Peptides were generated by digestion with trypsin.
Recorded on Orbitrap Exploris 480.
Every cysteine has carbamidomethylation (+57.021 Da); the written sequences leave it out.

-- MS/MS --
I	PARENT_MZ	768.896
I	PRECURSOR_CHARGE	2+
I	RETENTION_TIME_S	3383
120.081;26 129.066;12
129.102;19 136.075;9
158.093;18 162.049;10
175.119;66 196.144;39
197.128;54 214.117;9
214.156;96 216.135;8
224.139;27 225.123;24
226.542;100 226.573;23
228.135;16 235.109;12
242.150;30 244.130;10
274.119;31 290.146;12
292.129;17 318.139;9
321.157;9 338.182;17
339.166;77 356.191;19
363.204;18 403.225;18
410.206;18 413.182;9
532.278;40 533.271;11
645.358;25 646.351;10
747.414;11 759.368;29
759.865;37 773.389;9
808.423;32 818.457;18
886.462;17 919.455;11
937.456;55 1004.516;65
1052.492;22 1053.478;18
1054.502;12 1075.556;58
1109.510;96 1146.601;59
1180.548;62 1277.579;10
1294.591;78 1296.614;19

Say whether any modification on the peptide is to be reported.
Nope.

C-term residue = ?
R, arginine.

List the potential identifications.
* FSGVAAGEACTVVLR, probability 99%

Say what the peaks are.
175.119  y(1)
1004.516  y(9)
1146.601  y(11)
1075.556  y(10)
274.119  b(3)-H2O
120.081  F immonium
158.093  y(1)-NH3
818.457  y(7)
292.129  b(3)
228.135  internal-GVA
235.109  b(2)
533.271  b(6)
747.414  y(6)
244.130  internal-SGV
Another precursor seems to contribute: QLNAGDEYIELDR, charge 2, m/z 768.37; its peaks: b(2) 242.150, y(2) 290.146, b(3) 356.191, y(5) 645.358, y(6) 808.423, y(7) 937.456, y(8) 1052.492, y(9) 1109.510, y(10) 1180.548, y(11) 1294.591